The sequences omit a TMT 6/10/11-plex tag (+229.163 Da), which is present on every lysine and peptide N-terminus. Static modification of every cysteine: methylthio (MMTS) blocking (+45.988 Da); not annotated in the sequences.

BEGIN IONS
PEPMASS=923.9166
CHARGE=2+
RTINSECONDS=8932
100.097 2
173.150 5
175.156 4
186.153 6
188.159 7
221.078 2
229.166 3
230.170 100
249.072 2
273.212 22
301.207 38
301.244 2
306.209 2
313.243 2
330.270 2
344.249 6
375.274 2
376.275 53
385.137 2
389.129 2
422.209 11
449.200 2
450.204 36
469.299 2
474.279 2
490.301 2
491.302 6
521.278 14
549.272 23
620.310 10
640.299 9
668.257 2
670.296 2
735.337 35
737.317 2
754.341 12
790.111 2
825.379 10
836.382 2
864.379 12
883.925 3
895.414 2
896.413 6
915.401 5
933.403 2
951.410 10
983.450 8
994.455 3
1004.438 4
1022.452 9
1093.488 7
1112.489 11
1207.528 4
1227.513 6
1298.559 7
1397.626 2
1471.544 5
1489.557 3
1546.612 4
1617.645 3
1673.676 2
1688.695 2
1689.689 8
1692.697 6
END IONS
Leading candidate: ACVADESAANCDK
Reliability: 0.99
Other candidates: nothing close
Theoretical neutral mass: 1845.8135 Da; Matched intensity: 85%; Protein: Albumin (ALB, P49065); Stretches of unproven order: none
Peak assignments:
221.078 int(CV-CO)
230.170 tag ion
249.072 int(CV)
273.212 a1
301.207 b1
376.275 y1
422.209 a2
450.204 b2
474.279 y2-NH3
491.302 y2
521.278 a3
549.272 b3
620.310 b4
640.299 y3
735.337 b5
737.317 y4-NH3
754.341 y4
825.379 y5
836.382 a6
864.379 b6
896.413 y6
915.401 prec-NH3^2
933.403 b7-H2O
951.410 b7
983.450 y7
994.455 a8
1004.438 b8-H2O
1022.452 b8
1093.488 b9
1112.489 y8
1207.528 b10
1227.513 y9
1298.559 y10
1397.626 y11
1471.544 b12
1546.612 y12

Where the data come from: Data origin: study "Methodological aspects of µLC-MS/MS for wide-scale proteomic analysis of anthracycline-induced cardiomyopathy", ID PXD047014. The material is from Oryctolagus cuniculus. Recorded for this sample: strain: New Zealand White; material: left ventricular myocardium; tmt channels: daunorubicin-treated and saline control, 3 animals each. Proteins were digested with trypsin. Instrument = Q Exactive; fragmentation = HCD.